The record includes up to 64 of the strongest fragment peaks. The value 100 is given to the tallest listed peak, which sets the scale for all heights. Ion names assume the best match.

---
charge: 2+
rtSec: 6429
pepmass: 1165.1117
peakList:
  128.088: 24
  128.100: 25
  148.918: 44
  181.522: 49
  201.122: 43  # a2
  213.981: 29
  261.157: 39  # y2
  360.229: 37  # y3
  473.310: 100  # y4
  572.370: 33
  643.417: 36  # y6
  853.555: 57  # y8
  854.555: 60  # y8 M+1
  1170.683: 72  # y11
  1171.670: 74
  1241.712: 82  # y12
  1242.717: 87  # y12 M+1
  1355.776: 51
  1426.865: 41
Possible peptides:
1. DILDTDGSSALATSEPLAVLVNK [probable, 90%]
Modifications: none
Formula: C100H169N25O38
Cleavages seen: 7 of 22
Residues the ladder does not order: D1-L11, T13-E15, P16-L17, A18-V19, N22-K23

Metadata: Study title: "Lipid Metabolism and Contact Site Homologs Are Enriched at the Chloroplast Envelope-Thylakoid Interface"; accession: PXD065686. Organism(s): Lathyrus oleraceus. Recorded for this sample: material: chloroplast membrane fraction; extract: sucrose gradient membrane fraction, in-gel tryptic digest. Digestion protease: trypsin. Acquired on Orbitrap Eclipse.